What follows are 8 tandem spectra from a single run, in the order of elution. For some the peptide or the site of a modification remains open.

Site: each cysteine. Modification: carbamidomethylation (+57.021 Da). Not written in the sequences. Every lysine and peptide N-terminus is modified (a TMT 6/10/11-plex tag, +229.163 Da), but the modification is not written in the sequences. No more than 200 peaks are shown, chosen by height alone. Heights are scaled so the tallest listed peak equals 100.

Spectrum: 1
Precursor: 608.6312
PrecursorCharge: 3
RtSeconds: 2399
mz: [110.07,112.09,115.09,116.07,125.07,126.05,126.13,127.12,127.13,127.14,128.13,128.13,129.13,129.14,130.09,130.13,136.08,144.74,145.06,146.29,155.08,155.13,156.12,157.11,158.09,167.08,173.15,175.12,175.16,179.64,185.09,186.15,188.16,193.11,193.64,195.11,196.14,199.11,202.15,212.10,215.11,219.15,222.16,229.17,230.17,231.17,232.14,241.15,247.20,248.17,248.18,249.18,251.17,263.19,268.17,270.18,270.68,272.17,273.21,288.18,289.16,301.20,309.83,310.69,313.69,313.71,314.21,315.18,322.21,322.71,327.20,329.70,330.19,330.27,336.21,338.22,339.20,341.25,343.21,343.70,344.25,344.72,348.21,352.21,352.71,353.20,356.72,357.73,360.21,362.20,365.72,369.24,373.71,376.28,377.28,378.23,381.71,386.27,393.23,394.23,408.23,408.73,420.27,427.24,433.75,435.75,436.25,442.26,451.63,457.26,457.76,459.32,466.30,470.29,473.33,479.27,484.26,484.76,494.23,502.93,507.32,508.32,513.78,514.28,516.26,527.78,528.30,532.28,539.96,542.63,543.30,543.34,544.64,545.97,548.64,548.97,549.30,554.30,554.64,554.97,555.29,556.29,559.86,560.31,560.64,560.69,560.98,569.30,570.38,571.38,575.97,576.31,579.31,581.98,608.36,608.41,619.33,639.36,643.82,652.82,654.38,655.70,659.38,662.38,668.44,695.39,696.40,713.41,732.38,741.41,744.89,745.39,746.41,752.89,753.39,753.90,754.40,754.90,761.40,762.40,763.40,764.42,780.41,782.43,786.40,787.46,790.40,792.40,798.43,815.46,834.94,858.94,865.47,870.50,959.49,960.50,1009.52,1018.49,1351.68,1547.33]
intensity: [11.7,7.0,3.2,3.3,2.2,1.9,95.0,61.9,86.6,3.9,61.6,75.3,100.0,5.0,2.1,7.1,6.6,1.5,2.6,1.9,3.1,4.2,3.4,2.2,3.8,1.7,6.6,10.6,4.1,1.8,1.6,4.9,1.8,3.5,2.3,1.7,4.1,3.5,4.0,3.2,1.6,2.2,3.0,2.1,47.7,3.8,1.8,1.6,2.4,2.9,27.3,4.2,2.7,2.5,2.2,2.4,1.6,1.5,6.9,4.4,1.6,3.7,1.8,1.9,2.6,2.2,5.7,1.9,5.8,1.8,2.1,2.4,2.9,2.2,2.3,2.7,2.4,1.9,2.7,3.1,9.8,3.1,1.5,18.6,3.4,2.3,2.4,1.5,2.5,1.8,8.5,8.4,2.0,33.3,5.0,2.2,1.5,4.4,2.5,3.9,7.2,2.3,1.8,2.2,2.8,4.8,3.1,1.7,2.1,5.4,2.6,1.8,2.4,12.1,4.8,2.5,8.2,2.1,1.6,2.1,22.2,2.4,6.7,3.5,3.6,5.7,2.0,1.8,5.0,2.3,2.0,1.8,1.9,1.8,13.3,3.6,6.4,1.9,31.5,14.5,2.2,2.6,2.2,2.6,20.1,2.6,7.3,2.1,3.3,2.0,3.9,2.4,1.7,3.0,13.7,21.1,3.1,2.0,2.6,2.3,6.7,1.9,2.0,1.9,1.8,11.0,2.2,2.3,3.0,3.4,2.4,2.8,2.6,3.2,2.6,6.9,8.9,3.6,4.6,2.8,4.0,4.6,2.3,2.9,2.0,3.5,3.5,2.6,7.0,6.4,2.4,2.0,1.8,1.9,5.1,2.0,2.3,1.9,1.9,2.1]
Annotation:
376.28: y1
507.32: y2
695.39: y4
386.27: b1
193.64: b1(2+)
336.21: b4(2+)
815.46: b6
408.23: b6(2+)
764.42: y5-H3PO4
470.29: b2-NH3
654.38: b4-NH3
327.20: b4-H2O(2+)
741.41: b5-NH3
798.43: b6-NH3
516.26: b8-H3PO4(2+)
787.46: a6
575.97: parent-H3PO4(3+)
112.09: R-NH3 immonium
230.17: intact tag
126.13: reporter
127.12: reporter
127.13: reporter
127.14: reporter
128.13: reporter
128.13: reporter
129.13: reporter
129.14: reporter
130.13: reporter
231.17: intact tag M+1
377.28: y1 M+1
408.73: b6(2+) M+1
508.32: y2 M+1
576.31: parent-H3PO4(3+) M+1
696.40: y4 M+1
Candidate: RTPSSGM[+15.9949]S[+79.9663]STMK, almost certain, 98%
Modifications: oxidation on M7 and phosphorylation on S8
Molecular formula: C65[13C]8H129N18[15N]2O27PS2
Theoretical neutral mass: 1822.8724 Da
Explained intensity: 52%
From protein: E3 ubiquitin-protein ligase UBR4 (UBR4, Q5T4S7)
Organism: Homo sapiens
Order not shown by the fragments: T2-S4, S5-G6, M7-S8, S9-T10

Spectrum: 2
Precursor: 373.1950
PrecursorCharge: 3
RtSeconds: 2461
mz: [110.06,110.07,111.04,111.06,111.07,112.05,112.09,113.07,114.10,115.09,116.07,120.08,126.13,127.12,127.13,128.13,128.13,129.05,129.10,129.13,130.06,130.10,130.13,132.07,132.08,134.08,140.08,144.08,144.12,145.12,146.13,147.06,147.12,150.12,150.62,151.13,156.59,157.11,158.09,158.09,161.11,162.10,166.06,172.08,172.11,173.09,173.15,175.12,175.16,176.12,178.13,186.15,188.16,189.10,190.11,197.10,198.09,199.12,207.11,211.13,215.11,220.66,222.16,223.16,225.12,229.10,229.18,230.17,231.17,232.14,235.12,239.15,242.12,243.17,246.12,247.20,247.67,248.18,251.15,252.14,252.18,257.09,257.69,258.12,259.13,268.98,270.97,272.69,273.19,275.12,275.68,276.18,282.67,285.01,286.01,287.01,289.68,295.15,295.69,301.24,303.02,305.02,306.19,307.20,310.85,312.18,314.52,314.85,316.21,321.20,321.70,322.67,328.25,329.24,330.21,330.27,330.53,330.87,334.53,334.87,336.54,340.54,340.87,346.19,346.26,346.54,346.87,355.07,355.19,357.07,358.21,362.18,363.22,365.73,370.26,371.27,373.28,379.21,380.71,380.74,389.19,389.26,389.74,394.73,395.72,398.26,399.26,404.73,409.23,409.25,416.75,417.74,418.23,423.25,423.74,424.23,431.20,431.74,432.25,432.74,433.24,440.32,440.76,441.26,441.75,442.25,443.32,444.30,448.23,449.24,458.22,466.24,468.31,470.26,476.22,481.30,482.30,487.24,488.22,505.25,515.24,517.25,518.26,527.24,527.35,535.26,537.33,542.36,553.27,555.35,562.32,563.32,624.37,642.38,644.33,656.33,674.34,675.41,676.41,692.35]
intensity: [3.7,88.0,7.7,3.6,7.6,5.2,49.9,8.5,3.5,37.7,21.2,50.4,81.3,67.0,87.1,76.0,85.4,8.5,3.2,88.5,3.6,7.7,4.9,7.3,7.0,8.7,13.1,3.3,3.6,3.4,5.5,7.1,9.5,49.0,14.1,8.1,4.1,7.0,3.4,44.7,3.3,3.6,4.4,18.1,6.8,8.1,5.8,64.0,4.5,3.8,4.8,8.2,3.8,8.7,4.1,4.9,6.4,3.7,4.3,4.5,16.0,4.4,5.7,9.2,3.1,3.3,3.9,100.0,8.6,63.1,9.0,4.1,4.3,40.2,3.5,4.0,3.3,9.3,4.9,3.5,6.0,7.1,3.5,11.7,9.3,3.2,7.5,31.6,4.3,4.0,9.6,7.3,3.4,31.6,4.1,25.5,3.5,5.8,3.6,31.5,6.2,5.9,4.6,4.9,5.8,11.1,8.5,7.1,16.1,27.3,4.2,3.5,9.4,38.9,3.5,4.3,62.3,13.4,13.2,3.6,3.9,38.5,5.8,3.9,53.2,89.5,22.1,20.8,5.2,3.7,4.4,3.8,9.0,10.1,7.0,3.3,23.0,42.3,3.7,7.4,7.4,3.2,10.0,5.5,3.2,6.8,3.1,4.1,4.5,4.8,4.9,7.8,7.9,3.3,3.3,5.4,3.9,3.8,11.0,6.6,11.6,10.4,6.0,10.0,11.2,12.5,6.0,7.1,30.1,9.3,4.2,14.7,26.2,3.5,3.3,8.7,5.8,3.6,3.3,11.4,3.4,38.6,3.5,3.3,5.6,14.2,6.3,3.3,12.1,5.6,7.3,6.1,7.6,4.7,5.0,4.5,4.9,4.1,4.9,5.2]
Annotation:
175.12: y1
232.14: y2
379.21: y3
190.11: y3(2+)
329.24: b1
243.17: b2(2+)
157.11: y1-H2O
158.09: y1-NH3
215.11: y2-NH3
362.18: y3-NH3
448.23: y4-H3PO4
535.26: y5-H3PO4
346.19: y6-H3PO4(2+)
468.31: b2-NH3
555.35: b3-NH3
321.20: b4-H3PO4(2+)
394.73: b5-H3PO4(2+)
423.25: b6-H3PO4(2+)
301.24: a1
340.54: parent-H3PO4(3+)
112.09: R-NH3 immonium
120.08: F immonium
230.17: intact tag
126.13: reporter
127.12: reporter
127.13: reporter
128.13: reporter
128.13: reporter
129.13: reporter
130.13: reporter
176.12: y1 M+1
231.17: intact tag M+1
321.70: b4-H3PO4(2+) M+1
340.87: parent-H3PO4(3+) M+1
449.24: y4-H3PO4 M+1
Candidate: VRSS[+79.9663]FGR, about even, 50%; or VRS[+79.9663]SFGR, about even, 45%
Positional isomers that this scan does not fully resolve.
From protein: Liprin-beta-1 (PPFIBP1, Q86W92)
Organism: Homo sapiens

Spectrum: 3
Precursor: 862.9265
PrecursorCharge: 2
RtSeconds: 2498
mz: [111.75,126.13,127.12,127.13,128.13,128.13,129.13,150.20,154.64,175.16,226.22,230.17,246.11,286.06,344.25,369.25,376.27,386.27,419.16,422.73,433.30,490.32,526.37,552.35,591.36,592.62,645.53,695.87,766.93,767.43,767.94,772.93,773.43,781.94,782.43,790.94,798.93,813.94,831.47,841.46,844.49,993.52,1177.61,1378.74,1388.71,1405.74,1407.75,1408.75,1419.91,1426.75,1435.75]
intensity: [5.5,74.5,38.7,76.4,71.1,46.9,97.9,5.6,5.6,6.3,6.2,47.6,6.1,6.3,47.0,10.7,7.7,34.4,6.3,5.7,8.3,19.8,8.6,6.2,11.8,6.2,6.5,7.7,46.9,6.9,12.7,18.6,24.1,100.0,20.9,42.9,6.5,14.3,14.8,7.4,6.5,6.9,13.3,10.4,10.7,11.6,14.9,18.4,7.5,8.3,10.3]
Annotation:
376.27: y1
433.30: y2
490.32: y3
591.36: y4
841.46: y6
386.27: b1
552.35: b3-H3PO4
813.94: parent-H3PO4(2+)
230.17: intact tag
126.13: reporter
127.12: reporter
127.13: reporter
128.13: reporter
128.13: reporter
129.13: reporter
Candidate: RPS[+79.9663]SM[+15.9949]YSTGGK, more likely than not, 70%; or RPSS[+79.9663]M[+15.9949]YSTGGK, less likely, 30%
Positional isomers that this scan does not fully resolve.
From protein: Tripartite motif-containing protein 3 (TRIM3, O75382)
Organism: Homo sapiens

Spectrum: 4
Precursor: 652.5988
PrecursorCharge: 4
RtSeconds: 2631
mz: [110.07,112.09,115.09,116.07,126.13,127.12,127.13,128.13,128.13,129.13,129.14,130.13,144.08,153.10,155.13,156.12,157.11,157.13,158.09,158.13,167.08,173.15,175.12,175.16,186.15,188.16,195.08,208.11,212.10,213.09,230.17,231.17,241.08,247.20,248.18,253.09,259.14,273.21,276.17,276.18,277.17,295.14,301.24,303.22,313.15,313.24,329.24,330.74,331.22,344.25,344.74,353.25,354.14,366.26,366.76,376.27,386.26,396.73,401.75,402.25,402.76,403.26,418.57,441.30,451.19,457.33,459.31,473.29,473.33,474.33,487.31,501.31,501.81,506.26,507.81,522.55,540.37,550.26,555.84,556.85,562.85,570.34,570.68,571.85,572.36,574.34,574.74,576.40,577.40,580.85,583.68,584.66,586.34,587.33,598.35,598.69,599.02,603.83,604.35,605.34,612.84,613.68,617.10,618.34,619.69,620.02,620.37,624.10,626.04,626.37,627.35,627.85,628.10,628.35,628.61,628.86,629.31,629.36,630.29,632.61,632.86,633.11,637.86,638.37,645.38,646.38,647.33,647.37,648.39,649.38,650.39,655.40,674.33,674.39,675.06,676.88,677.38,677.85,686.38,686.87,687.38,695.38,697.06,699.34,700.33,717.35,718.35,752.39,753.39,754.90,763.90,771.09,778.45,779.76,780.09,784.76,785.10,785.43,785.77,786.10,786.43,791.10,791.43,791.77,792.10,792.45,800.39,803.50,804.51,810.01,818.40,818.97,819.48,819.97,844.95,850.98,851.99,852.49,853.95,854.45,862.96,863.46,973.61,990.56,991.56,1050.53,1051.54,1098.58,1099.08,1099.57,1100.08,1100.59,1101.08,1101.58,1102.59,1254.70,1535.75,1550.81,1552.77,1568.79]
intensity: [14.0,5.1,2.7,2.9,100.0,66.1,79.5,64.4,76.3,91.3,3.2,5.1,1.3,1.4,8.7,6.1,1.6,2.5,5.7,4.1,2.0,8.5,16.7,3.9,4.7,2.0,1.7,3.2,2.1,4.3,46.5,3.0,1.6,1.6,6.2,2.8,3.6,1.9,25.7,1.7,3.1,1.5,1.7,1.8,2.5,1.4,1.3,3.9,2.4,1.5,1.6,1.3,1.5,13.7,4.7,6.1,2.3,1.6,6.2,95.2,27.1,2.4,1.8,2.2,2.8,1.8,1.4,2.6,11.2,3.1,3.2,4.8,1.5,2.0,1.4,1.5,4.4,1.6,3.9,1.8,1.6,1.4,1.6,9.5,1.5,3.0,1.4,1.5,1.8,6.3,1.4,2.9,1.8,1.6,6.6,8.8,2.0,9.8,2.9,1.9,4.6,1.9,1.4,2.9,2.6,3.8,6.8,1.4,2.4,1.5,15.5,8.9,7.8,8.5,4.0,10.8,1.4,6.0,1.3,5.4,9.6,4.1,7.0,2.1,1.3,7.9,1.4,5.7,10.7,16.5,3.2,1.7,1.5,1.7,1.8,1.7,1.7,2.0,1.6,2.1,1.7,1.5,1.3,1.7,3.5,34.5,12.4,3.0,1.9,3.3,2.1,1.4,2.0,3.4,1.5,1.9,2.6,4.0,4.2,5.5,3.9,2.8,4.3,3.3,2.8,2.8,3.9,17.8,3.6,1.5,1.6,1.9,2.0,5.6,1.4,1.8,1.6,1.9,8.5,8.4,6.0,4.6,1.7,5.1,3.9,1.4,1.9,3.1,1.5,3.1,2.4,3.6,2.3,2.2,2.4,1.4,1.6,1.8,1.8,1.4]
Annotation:
175.12: y1
276.17: y2
506.26: y4
717.35: y6
677.85: y9(2+)
331.22: b1
344.74: b2(2+)
803.50: b3
402.25: b3(2+)
501.31: b5(2+)
627.35: b7(2+)
418.57: b7(3+)
676.88: b8(2+)
157.11: y1-H2O
158.09: y1-NH3
259.14: y2-NH3
699.34: y6-H2O
700.33: y6-NH3
800.39: y7-H3PO4
628.86: y9-H3PO4(2+)
686.38: y10-H3PO4(2+)
754.90: y11-H3PO4(2+)
853.95: y13-H3PO4(2+)
618.34: b7-H2O(2+)
303.22: a1
628.10: parent-H3PO4(4+)
212.10: internal PN
213.09: internal DP
253.09: internal HD
295.14: internal PNT-H2O
313.15: internal PNT
354.14: internal THD
451.19: internal DPTH
457.33: internal VK
473.29: internal KD
550.26: internal PTHDV
572.36: internal DVK
110.07: H immonium
112.09: R-NH3 immonium
230.17: intact tag
126.13: reporter
127.12: reporter
127.13: reporter
128.13: reporter
128.13: reporter
129.13: reporter
129.14: reporter
130.13: reporter
231.17: intact tag M+1
277.17: y2 M+1
402.76: b3(2+) M+1
403.26: b3(2+) M+2
501.81: b5(2+) M+1
627.85: b7(2+) M+1
628.35: parent-H3PO4(4+) M+1
628.61: parent-H3PO4(4+) M+2
629.36: y9-H3PO4(2+) M+1
677.38: b8(2+) M+1
718.35: y6 M+1
804.51: b3 M+1
854.45: y13-H3PO4(2+) M+1
Candidate: TKDPTHDVKT[+79.9663]PNTETR, almost certain, 99%
Modifications: phosphorylation on T10
Molecular formula: C100[13C]12H187N27[15N]3O38P
Theoretical neutral mass: 2606.3674 Da
Explained intensity: 67%
From protein: Cytoskeleton-associated protein 2 (CKAP2, Q8WWK9)
Organism: Homo sapiens
Order not shown by the fragments: P4-T5, H6-D7, K9-T10, P11-N12, T13-E14

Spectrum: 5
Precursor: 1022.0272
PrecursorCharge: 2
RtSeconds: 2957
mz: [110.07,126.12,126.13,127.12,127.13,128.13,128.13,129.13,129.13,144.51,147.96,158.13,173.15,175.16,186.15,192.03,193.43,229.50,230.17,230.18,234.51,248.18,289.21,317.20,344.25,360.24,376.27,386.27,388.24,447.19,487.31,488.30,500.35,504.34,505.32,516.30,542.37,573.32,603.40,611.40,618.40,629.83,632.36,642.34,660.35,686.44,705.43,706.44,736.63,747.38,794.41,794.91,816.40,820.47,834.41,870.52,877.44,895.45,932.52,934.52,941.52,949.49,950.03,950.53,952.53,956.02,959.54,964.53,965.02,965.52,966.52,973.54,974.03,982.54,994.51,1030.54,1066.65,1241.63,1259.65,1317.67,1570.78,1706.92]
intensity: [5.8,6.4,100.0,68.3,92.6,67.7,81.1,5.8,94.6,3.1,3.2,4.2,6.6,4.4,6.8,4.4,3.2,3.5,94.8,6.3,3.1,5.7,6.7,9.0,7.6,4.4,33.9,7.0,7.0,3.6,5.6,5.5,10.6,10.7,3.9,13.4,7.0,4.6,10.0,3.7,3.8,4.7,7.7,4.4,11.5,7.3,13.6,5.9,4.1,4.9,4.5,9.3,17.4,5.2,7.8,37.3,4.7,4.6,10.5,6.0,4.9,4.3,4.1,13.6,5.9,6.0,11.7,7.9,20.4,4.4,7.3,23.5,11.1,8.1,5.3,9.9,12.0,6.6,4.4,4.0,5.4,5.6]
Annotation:
376.27: y1
505.32: y2
618.40: y3
705.43: y4
820.47: y5
386.27: b1
542.37: b2
487.31: y2-H2O
611.40: b3-H2O
230.17: intact tag
126.12: reporter
126.13: reporter
127.12: reporter
127.13: reporter
128.13: reporter
128.13: reporter
129.13: reporter
129.13: reporter
706.44: y4 M+1
Candidate: RRSPGLCS[+79.9663]DSLEK, about even, 50%; or RRS[+79.9663]PGLCSDSLEK, less likely, 35%; or something unlisted, less likely, 15%
Positional isomers that this scan does not fully resolve.
From protein: Zinc finger protein 318 (ZNF318, Q5VUA4)
Organism: Homo sapiens

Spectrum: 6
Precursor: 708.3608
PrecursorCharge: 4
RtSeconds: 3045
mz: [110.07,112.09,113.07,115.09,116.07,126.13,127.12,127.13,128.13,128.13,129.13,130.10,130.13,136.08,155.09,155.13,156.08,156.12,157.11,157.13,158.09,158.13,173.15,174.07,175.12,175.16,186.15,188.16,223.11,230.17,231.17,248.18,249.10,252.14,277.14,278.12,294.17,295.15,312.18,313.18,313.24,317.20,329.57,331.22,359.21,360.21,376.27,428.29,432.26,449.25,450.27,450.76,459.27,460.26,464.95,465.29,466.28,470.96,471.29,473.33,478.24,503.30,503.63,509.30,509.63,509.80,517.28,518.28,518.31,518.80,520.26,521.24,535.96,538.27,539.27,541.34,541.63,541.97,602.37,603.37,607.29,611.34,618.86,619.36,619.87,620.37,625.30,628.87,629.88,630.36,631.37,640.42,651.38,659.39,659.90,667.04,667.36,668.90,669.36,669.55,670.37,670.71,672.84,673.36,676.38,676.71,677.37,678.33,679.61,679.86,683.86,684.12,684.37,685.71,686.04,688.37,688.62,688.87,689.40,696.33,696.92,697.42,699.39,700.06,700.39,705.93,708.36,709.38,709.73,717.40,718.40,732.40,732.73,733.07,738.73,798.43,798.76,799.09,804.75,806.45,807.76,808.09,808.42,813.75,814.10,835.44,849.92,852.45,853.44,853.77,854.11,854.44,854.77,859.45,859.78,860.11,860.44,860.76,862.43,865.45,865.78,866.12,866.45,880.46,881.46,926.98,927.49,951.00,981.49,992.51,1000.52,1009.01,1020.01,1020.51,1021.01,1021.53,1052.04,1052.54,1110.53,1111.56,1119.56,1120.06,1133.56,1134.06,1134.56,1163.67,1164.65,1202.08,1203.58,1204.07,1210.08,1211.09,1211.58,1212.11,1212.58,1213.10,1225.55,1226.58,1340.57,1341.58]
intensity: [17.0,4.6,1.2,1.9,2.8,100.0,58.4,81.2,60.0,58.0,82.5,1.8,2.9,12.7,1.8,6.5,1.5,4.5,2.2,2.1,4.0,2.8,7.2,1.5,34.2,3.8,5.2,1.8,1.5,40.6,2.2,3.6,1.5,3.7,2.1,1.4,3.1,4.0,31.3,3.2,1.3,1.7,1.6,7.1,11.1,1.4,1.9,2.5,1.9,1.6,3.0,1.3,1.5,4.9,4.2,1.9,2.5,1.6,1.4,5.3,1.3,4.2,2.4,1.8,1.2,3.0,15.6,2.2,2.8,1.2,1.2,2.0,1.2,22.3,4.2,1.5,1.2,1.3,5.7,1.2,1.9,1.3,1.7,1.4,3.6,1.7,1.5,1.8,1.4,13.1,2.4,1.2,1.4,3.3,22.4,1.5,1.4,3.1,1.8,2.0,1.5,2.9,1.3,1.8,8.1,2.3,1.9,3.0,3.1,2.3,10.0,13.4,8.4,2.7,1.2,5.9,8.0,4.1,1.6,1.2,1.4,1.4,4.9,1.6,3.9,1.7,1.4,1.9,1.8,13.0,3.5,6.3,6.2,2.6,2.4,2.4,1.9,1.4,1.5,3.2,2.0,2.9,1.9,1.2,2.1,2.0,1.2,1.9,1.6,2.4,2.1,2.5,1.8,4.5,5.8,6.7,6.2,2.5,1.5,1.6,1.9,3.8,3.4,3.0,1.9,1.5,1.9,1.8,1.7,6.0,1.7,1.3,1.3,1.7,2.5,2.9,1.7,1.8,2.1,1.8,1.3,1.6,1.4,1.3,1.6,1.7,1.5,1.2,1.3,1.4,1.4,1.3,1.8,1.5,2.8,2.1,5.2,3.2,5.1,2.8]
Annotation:
175.12: y1
312.18: y2
538.27: y4
1133.56: y7
535.96: y9(3+)
359.21: b1
460.26: b2
517.28: b3
630.36: b4
717.40: b5
880.46: b6
685.71: b12(3+)
157.11: y1-H2O
158.09: y1-NH3
294.17: y2-H2O
295.15: y2-NH3
520.26: y4-H2O
521.24: y4-NH3
607.29: y5-H3PO4
678.33: y6-H3PO4
1052.04: y14-H3PO4(2+)
699.39: b5-H2O
331.22: a1
432.26: a2
602.37: a4
689.40: a5
683.86: parent-H3PO4(4+)
708.36: parent(4+)
110.07: H immonium
112.09: R-NH3 immonium
136.08: Y immonium
230.17: intact tag
126.13: reporter
127.12: reporter
127.13: reporter
128.13: reporter
128.13: reporter
129.13: reporter
130.13: reporter
231.17: intact tag M+1
313.18: y2 M+1
360.21: b1 M+1
539.27: y4 M+1
631.37: b4 M+1
684.12: parent-H3PO4(4+) M+1
684.37: parent-H3PO4(4+) M+2
700.39: b5-H2O M+1
718.40: b5 M+1
881.46: b6 M+1
1052.54: y14-H3PO4(2+) M+1
1134.56: y7 M+1
Candidate: ETGLSYTEDDKKAS[+79.9663]PEHR, more likely than not, 80%; or ETGLSYT[+79.9663]EDDKKASPEHR, less likely, 20%
Positional isomers that this scan does not fully resolve.
From protein: Origin recognition complex subunit 1 (ORC1, Q13415)
Organism: Homo sapiens

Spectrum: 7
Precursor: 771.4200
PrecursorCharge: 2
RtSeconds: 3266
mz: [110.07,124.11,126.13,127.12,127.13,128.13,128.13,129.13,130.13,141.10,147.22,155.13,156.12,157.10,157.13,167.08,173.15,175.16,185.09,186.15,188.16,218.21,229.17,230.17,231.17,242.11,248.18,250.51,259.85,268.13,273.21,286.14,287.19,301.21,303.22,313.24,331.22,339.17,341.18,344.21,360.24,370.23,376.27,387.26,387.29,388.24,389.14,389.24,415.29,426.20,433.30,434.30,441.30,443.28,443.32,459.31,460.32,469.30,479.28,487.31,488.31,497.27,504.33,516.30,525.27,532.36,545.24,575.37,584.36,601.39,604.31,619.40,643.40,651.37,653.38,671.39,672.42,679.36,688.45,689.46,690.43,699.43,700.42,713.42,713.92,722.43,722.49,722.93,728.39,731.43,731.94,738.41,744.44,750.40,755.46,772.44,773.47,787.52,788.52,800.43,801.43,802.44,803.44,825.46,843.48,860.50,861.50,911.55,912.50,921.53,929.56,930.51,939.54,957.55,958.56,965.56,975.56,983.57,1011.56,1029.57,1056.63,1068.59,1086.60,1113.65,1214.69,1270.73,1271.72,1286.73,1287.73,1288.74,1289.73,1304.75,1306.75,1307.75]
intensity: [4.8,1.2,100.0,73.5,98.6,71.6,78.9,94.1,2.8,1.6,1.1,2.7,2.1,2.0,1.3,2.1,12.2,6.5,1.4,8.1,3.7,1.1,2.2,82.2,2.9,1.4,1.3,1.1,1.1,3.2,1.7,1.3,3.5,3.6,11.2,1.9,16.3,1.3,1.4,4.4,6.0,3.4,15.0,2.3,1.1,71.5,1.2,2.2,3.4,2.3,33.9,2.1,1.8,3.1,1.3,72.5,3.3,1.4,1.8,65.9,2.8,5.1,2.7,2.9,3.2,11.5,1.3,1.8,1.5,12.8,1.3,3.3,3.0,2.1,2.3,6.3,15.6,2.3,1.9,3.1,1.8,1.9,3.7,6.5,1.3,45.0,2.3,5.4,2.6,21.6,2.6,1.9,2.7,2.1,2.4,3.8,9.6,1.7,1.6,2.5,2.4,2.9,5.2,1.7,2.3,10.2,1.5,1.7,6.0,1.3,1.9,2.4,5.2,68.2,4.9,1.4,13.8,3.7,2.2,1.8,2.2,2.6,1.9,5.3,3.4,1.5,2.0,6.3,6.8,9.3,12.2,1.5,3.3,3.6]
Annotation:
376.27: y1
433.30: y2
532.36: y3
331.22: b1
388.24: b2
487.31: b3
584.36: b4
671.39: b5
843.48: b7
415.29: y2-H2O
601.39: y4-H3PO4
672.42: y5-H3PO4
773.47: y6-H3PO4
860.50: y7-H3PO4
957.55: y8-H3PO4
479.28: y8-H3PO4(2+)
1056.63: y9-H3PO4
1113.65: y10-H3PO4
370.23: b2-H2O
469.30: b3-H2O
653.38: b5-H2O
825.46: b7-H2O
912.50: b8-H3PO4
1011.56: b9-H3PO4
1068.59: b10-H3PO4
303.22: a1
360.24: a2
459.31: a3
643.40: a5
722.43: parent-H3PO4(2+)
157.10: internal GV
167.08: internal PS-H2O
185.09: internal PS
268.13: internal PST-H2O
286.14: internal PST
341.18: internal GVPS
230.17: intact tag
126.13: reporter
127.12: reporter
127.13: reporter
128.13: reporter
128.13: reporter
129.13: reporter
130.13: reporter
231.17: intact tag M+1
389.24: b2 M+1
434.30: y2 M+1
460.32: a3 M+1
488.31: b3 M+1
722.93: parent-H3PO4(2+) M+1
861.50: y7-H3PO4 M+1
958.56: y8-H3PO4 M+1
Candidate: TGVPSTAS[+79.9663]VGK, highly likely, 85%; or TGVPST[+79.9663]ASVGK, less likely, 10%
Positional isomers that this scan does not fully resolve.
Modifications: phosphorylation on S8
Molecular formula: C58[13C]8H115N14[15N]2O23P
Theoretical neutral mass: 1540.8268 Da
Explained intensity: 81%
From protein: Protein ITPRID2 (ITPRID2, P28290)
Organism: Homo sapiens
Order not shown by the fragments: T6-A7

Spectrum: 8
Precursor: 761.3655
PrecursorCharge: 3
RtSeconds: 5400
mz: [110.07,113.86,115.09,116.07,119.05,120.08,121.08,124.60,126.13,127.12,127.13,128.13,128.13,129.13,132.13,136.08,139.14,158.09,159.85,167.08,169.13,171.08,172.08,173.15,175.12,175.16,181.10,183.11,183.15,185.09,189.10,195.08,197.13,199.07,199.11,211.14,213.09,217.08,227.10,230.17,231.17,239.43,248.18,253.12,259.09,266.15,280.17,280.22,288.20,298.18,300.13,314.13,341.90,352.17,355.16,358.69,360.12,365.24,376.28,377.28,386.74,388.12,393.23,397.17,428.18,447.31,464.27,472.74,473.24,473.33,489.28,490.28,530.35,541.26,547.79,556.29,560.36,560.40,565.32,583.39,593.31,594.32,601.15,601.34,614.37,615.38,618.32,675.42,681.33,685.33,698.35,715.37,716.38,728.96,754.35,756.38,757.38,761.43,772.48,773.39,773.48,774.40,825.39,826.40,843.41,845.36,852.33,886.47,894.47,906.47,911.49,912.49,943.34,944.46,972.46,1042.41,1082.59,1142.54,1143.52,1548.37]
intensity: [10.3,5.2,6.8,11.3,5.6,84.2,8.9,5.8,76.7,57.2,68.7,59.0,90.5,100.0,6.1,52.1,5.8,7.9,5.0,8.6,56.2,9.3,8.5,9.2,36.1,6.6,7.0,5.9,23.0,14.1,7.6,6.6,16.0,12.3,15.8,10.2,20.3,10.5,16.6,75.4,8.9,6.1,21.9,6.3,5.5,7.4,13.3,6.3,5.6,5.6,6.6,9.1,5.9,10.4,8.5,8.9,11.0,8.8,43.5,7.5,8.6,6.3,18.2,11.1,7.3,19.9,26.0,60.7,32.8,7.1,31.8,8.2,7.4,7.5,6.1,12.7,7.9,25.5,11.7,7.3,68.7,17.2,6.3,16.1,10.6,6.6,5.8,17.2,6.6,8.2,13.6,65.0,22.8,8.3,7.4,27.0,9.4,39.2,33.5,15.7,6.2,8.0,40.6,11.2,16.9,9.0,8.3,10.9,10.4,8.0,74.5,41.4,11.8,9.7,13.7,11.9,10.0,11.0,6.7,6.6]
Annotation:
175.12: y1
288.20: y2
489.28: y4
618.32: y5
715.37: y6
911.49: y8
393.23: b1
464.27: b2
593.31: b3
756.38: b4
843.41: b5
158.09: y1-NH3
698.35: y6-NH3
894.47: y8-NH3
825.39: b5-H2O
972.46: b6-H2O
365.24: a1
565.32: a3
314.13: internal PES
428.18: internal PESN
541.26: internal PESNL
120.08: F immonium
136.08: Y immonium
230.17: intact tag
126.13: reporter
127.12: reporter
127.13: reporter
128.13: reporter
128.13: reporter
129.13: reporter
121.08: F immonium M+1
231.17: intact tag M+1
490.28: y4 M+1
594.32: b3 M+1
716.38: y6 M+1
757.38: b4 M+1
826.40: b5-H2O M+1
912.49: y8 M+1
Candidate: YAEYSFTS[+79.9663]LPVPESNLR, about even, 50%; or YAEYSFT[+79.9663]SLPVPESNLR, about even, 40%; or something unlisted, less likely, 10%
Positional isomers that this scan does not fully resolve.
From protein: Telomere-associated protein RIF1 (RIF1, Q5UIP0)
Organism: Homo sapiens

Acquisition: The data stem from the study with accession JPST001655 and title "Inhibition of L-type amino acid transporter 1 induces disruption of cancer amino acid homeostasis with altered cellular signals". The origin of the sample is Homo sapiens. Recorded for this sample: material: biliary tract cancer cells; strain: KKU-100; time: 15 min; extract: Fe(III)-IMAC phosphopeptide enrichment. Digestion of the proteins employed trypsin. MS used: Q Exactive.